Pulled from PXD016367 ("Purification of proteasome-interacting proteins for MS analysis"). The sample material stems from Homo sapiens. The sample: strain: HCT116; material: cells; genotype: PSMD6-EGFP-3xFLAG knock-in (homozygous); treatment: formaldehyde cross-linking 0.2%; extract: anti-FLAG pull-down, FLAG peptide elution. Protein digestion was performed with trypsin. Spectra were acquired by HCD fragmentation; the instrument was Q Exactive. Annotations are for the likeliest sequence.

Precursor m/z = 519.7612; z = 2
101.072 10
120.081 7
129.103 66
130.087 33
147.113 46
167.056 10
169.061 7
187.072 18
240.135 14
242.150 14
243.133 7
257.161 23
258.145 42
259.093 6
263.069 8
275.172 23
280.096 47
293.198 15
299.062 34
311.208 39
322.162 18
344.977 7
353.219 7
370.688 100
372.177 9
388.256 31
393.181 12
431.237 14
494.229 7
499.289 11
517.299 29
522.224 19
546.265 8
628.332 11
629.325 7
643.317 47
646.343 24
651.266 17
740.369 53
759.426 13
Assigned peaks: 147.113 [y1], 275.172 [y2], 388.256 [y3], 517.299 [y4], 646.343 [y5], 759.426 [y6], 280.096 [b2], 393.181 [b3], 522.224 [b4], 651.266 [b5], 129.103 [y1-H2O], 130.087 [y1-NH3], 257.161 [y2-H2O], 258.145 [y2-NH3], 499.289 [y4-H2O], 628.332 [y5-H2O], 263.069 [b2-NH3], 494.229 [a4], 242.150 [internal LQ], 243.133 [internal LE], 259.093 [internal EE], 372.177 [internal LEE], 101.072 [imm Q]
Peptide matches:
1. KC(triox)LEELQK (65%)